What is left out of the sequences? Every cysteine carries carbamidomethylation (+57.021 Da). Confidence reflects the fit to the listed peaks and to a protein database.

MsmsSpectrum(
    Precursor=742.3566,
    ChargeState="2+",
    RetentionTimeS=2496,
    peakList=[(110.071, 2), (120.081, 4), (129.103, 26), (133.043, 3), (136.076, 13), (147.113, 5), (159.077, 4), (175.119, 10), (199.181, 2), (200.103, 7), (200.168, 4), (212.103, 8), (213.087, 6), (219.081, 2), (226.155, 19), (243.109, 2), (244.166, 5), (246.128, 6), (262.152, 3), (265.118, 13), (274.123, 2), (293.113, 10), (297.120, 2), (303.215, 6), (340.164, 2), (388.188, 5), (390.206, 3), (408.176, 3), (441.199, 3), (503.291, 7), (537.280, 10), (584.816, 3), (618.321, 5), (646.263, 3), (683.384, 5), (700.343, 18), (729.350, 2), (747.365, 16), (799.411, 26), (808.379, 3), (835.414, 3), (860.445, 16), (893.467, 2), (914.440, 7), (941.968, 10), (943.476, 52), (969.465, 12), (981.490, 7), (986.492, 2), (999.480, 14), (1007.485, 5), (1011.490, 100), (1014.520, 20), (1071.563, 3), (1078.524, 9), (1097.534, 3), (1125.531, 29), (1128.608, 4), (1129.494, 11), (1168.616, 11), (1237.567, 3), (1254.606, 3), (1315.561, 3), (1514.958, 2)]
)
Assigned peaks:
| m/z | ion |
|---|---|
| 175.119 | y1 |
| 303.215 | y2 |
| 503.291 | y4 |
| 618.321 | y5 |
| 747.365 | y6 |
| 860.445 | y7 |
| 1007.485 | y8 |
| 1078.524 | y9 |
| 293.113 | b2 |
| 729.350 | y6-H2O |
| 1014.520 | y9-CH4SO |
| 388.188 | b3-H2O |
| 265.118 | a2 |
| 136.076 | imm(Y) |
Rank 1: EYLAM[+15.9949]LEDAEKR (firm)
Mods: oxidation on M5
Calculated monoisotopic mass: 1482.7024 Da
Mass error: -2.6 ppm
Matched intensity: 22%
Bond coverage: 9 of 11
Observed mass: 1482.699 Da
Residues whose order the peaks leave open: E1-Y2, A9-E10
Probably co-isolated: GTAQNPDVYFQSR, 2+, precursor 741.85. Ions: b2 159.077, y2 262.152, y4 537.280, y5 700.343, y6 799.411, y7 914.440, y8 1011.490, y9 1125.531

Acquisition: Recorded for this sample: organism: Treponema phagedenis; material: cell pellet. Proteins were proteolysed with trypsin. MS used: Q Exactive.